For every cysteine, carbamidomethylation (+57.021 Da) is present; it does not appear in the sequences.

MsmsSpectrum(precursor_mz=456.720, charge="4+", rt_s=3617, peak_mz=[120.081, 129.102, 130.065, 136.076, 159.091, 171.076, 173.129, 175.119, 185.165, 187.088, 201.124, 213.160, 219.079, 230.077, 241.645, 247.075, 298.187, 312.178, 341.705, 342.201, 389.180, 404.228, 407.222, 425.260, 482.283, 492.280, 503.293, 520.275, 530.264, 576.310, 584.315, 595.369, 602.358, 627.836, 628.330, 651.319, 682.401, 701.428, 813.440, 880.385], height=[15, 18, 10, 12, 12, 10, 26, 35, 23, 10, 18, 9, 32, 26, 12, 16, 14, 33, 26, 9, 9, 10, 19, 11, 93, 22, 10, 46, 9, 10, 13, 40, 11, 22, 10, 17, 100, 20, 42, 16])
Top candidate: KYDLMNDMMSLGIHR 99%
Intensity explained: 75% | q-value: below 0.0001 | Protein: 2-methoxy-6-polyprenyl-1,4-benzoquinol methylase, mitochondrial (Coq5, Q9CXI0) | Location: 78-92 | Taxon: Mus musculus | Observed mass: 1822.851 Da
What each peak is:
175.119 y1
312.178 y2
425.260 y3
482.283 y4
241.645 y4²⁺
595.369 y5
298.187 y5²⁺
682.401 y6
341.705 y6²⁺
813.440 y7
407.222 y7²⁺
530.264 y9²⁺
520.275 b4
651.319 b5
880.385 b7
389.180 b3-H2O
492.280 a4
173.129 int. SL-CO
201.124 int. SL
219.079 int. MS
230.077 int. ND
247.075 int. DM
136.076 imm(Y)

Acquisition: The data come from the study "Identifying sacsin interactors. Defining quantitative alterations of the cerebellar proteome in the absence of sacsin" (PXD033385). Organisms in this study: Homo sapiens and Mus musculus. Experimental condition: strain: C57BL/6; material: cerebellum; genotype: wild type; extract: whole tissue lysate (8 M urea); method: Orbitrap Exploris 480. The proteins were cleaved with trypsin. Method used for fragmentation: HCD.